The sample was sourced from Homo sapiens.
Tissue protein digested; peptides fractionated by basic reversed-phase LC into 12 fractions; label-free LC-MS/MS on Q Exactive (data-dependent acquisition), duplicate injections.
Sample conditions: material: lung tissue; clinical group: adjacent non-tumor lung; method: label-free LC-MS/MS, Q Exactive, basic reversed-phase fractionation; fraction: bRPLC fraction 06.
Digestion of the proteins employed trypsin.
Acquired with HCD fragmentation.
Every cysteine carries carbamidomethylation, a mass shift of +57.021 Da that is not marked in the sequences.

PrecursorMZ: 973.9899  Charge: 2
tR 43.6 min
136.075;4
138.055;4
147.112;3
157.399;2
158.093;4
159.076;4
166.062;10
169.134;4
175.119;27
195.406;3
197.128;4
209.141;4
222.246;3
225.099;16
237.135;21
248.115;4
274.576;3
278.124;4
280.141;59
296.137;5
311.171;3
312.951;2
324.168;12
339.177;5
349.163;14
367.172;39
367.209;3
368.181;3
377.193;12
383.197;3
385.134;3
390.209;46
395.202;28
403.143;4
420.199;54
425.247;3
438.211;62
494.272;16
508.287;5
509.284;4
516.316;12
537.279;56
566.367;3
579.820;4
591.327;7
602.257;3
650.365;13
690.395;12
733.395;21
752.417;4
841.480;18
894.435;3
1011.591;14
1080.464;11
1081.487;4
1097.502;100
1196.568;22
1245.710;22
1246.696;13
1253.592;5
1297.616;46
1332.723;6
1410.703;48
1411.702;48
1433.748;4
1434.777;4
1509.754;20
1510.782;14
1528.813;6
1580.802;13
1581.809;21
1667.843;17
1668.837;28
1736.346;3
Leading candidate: [+43.0058]-VHSAVITVPAYFNDSQR
ID confidence: secure
Mods: carbamylation on the N-terminus | Elemental formula: C86H131N25O27 | Protein: Heat shock-related 70 kDa protein 2 (HSPA2, P54652) | Location: 140-156 | Organism: Homo sapiens | Measured neutral mass: 1945.965 Da | Order not fixed by the main ion series: V1-H2, P9-Y11, F12-D14, S15-Q16
Explained peaks: 1097.502 [y9], 438.211 [b4], 280.141 [b2], 537.279 [b5], 420.199 [b4-H2O], 1411.702 [y12 13C], 1410.703 [y12], 1297.616 [y11], 390.209 [y3], 367.172 [b3], 1668.837 [y15 13C], 395.202 [internal HSAV], 175.119 [y1], 1196.568 [y10], 733.395 [b7-H2O], 1581.809 [y14 13C], 1509.754 [y13], 1667.843 [y15], 225.099 [internal HS], 349.163 [b3-H2O], 650.365 [b6], 1580.802 [y14], 1080.464 [y9-NH3], 591.327 [b11++], 339.177 [a3], 296.137 [internal HSA], 136.075 [imm. Y], 278.124 [internal HSA-H2O], 197.128 [internal VP], 159.076 [internal SA], 509.284 [a5], 169.134 [internal VP-CO], 158.093 [y1-NH3], 894.435 [y16-NH3++], 602.257 [y5-NH3]